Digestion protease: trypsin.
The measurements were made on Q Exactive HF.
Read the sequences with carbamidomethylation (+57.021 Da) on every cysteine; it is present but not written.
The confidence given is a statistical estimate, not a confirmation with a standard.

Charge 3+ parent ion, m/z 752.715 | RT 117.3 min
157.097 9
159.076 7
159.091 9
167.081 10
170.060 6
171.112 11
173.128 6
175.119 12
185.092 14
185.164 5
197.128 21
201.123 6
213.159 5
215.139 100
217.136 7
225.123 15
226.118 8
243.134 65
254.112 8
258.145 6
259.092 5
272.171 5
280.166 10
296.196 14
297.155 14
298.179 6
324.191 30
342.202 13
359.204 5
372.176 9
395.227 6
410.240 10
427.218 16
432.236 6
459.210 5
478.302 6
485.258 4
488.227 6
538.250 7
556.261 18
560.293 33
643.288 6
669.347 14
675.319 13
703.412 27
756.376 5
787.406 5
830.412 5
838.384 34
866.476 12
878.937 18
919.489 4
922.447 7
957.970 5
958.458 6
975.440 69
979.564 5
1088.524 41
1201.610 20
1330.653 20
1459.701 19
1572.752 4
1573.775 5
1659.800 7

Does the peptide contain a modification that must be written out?
No, none to report.

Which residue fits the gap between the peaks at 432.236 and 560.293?
Observed 128.057, residue mass 128.059, matched to glutamine (Q).

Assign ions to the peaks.
175.119 = y1+ +R, 432.236 = y3+ +WA, 560.293 = y4+ +Q, 675.319 = y5+ +D, 838.384 = y6+ +Y, 975.440 = y7+ +H, 488.227 = y7++, 1088.524 = y8+ +I, 1201.610 = y9+ +I, 1330.653 = y10+ +E, 1459.701 = y11+ +E, 1659.800 = y13+ +SL, 830.412 = y13++, 878.937 = y14++ +P, 922.447 = y15++ +S, 957.970 = y16++ +A, 243.134 = b2+ +EL, 342.202 = b3+ +V, 225.123 = b2-H2O+, 324.191 = b3-H2O+, 395.227 = b4-H2O+, 215.139 = a2+, 157.097 = SP-CO internal, 159.076 = AS internal, 167.081 = SP-H2O internal, 171.112 = VA internal, 173.128 = SL-CO internal, 185.092 = SP internal, 185.164 = LV-CO internal, 201.123 = SL internal, 213.159 = LV internal, 258.145 = VAS internal, 259.092 = EE internal, 372.176 = LEE internal, 427.218 = PSLE internal, 459.210 = SLEE internal, 485.258 = LEEI internal, 556.261 = PSLEE internal, 669.347 = PSLEEI internal, 159.091 = imm(W)

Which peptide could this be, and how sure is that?
ELVASPSLEEIIHYDQWAR [very high]